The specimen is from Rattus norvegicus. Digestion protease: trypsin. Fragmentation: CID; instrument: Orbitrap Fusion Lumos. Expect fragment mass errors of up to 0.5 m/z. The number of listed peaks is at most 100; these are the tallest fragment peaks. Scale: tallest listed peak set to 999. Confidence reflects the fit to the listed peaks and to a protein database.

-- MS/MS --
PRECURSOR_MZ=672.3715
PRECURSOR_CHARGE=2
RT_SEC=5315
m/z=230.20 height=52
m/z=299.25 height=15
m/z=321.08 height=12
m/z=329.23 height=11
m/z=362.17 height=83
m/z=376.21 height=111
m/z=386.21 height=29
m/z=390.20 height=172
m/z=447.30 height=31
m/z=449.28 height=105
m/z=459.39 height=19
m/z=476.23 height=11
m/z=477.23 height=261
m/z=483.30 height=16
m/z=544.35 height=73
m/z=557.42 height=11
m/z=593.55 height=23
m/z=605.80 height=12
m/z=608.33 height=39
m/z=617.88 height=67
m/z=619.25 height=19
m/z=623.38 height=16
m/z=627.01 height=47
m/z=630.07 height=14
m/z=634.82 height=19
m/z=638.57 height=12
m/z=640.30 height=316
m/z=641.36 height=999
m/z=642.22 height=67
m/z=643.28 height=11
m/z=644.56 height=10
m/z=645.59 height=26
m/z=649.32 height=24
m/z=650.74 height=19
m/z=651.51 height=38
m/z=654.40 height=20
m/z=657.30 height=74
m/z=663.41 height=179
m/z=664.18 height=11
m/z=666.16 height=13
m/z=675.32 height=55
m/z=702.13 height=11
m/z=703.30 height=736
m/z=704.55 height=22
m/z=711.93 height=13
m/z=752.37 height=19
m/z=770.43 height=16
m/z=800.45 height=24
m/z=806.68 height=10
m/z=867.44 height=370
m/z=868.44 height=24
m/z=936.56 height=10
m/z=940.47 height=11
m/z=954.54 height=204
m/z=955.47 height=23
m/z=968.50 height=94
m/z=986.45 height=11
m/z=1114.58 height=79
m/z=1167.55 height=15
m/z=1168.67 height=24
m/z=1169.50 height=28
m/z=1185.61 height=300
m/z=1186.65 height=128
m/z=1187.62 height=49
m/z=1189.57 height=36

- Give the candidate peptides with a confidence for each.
  (tmt)-C(cam)SPEPPAK(tmt)
P(correct): 99%
Not ruled out: none close

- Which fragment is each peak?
  m/z 362.17: a1
m/z 376.21: y1
m/z 390.20: b1
m/z 447.30: y2
m/z 449.28: a2
m/z 477.23: b2
m/z 544.35: y3
m/z 641.36: y4
m/z 642.22: y4 13C
m/z 663.41: prec-H2O++
m/z 675.32: a4
m/z 703.30: b4
m/z 800.45: b5
m/z 867.44: y6
m/z 868.44: y6 13C
m/z 954.54: y7
m/z 955.47: y7 13C
m/z 968.50: b7

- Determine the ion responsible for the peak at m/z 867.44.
  Identity of m/z 867.44: y6 - the last 6 residues (PEPPAK), charge 1+.

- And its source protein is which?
  Talin 1 (Tln1, G3V852), residues 2210 to 2217 (shared; other genes: 1).

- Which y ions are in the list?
  y1, y2, y3, y4, y6 and y7.

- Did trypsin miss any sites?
  Zero missed sites.